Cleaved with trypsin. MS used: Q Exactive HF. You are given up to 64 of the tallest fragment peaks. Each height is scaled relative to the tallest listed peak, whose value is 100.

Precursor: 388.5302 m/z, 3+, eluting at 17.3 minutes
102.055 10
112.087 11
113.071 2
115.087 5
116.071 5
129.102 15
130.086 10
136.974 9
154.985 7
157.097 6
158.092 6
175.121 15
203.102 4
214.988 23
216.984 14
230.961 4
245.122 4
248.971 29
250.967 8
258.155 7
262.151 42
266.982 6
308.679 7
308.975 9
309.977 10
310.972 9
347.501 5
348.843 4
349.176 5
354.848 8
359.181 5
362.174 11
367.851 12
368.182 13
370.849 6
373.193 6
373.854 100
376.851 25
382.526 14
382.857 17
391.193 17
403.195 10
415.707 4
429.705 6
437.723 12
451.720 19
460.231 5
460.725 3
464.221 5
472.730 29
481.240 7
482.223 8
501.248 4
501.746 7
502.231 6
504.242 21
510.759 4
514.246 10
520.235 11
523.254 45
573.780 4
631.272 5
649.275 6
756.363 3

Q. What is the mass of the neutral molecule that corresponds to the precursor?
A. 1162.569 Da [(m/z − 1.00728) × 3].

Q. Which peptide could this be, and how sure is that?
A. TTRREEESR, confident

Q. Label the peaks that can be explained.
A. imm(E) at 102.055, imm(R-NH3) at 112.087, y1-NH3 at 158.092, y1 at 175.121, b2 at 203.102, y2-NH3 at 245.122, b4++ at 258.155, y2 at 262.151, y8+++ at 354.848, prec-H2O+++ at 382.526, prec-NH3+++ at 382.857, y3 at 391.193, y6++ at 403.195, b7++ at 451.720, y7-NH3++ at 472.730, y7++ at 481.240, y4-H2O at 502.231, y4 at 520.235, y8-NH3++ at 523.254, y5-H2O at 631.272, y5 at 649.275, b6-NH3 at 756.363